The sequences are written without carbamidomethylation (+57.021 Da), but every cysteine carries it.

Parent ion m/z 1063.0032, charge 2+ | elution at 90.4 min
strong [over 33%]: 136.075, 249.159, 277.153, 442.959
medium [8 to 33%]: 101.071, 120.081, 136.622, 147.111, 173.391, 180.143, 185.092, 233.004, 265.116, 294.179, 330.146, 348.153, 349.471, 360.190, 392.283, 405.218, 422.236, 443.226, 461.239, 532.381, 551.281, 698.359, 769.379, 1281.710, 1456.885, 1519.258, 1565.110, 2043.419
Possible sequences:
1) IYTTIEEYLDDAFEQFK: 90%
Mods: none
Chemical formula: C99H141N19O33
Precursor mass error: -1.0 ppm
Observed mass: 2123.992 Da
Fragment annotation: 136.075: imm(Y), 277.153: b2, 249.159: a2, 461.239: b4-H2O, 360.190: b3-H2O, 422.236: y3, 101.071: imm(Q), 698.359: y5, 769.379: y6, 405.218: y3-NH3, 120.081: imm(F), 265.116: int YT, 294.179: y2, 551.281: y4, 348.153: int AFE, 147.111: y1

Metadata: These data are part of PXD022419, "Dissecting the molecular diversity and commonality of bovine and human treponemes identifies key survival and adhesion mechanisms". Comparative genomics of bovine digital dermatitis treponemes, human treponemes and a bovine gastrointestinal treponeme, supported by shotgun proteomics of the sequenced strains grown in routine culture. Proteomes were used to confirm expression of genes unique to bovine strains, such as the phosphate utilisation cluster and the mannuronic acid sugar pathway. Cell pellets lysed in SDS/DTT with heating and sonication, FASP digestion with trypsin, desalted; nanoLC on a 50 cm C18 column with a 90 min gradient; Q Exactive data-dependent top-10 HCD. Recorded for this sample: material: cell pellet. The digesting enzyme was trypsin. MS/MS acquired on Q Exactive.